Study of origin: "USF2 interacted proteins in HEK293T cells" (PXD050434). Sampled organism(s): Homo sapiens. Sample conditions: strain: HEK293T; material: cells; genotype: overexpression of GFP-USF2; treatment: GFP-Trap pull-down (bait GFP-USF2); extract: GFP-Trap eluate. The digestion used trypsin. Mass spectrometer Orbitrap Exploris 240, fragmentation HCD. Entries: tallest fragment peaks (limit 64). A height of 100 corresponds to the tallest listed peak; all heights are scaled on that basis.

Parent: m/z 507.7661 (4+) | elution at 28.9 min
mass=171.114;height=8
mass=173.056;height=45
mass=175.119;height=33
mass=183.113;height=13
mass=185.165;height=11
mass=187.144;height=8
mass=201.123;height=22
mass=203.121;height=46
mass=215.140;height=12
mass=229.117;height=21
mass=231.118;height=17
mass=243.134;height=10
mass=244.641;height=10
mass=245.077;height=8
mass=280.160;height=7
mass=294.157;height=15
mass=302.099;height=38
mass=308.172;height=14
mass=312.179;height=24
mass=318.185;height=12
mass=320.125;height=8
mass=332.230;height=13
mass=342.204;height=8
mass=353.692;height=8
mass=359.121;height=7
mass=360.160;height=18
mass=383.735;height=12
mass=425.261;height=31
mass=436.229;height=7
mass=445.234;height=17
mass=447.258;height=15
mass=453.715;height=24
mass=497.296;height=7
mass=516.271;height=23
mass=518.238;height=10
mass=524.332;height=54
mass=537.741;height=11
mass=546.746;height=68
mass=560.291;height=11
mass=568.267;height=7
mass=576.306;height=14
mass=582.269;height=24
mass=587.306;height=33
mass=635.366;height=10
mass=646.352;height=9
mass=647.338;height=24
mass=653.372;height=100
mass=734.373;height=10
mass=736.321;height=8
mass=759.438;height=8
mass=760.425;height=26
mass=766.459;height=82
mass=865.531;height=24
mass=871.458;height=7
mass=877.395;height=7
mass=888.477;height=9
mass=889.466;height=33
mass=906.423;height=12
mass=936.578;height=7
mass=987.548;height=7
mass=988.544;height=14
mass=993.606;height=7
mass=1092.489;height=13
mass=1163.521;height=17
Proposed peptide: AVHHAAFGDEGAVIEVLHR
Probability correct: 0.99
Formula: C90H138N28O26 | Calculated monoisotopic mass: 2027.0337 Da | Intensity explained: 71% | Backbone bonds with an ion: 16 of 18 | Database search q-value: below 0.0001 | Species: Homo sapiens | Precursor neutral mass: 2027.035 Da | Order not fixed by the main ion series: A1-V2, G8-D9
Peak identities:
171.114,b2
173.056,internal GD
175.119,y1
201.123,internal EV-CO
215.140,internal IE-CO
229.117,internal EV
243.134,internal IE
245.077,internal DE
294.157,b6++
302.099,internal GDE
308.172,b3
312.179,y2
318.185,y5-H2O++
320.125,internal FGD
342.204,internal VIE
359.121,internal GDEG
383.735,y6++
425.261,y3
445.234,b4
453.715,b9++
497.296,y9++
516.271,b5
518.238,b10++
524.332,y4
537.741,b11-H2O++
546.746,b11++
582.269,b12++
587.306,b6
635.366,y5-H2O
653.372,y5
734.373,b7
766.459,y6
865.531,y7
906.423,b9
936.578,y8
1092.489,b11
1163.521,b12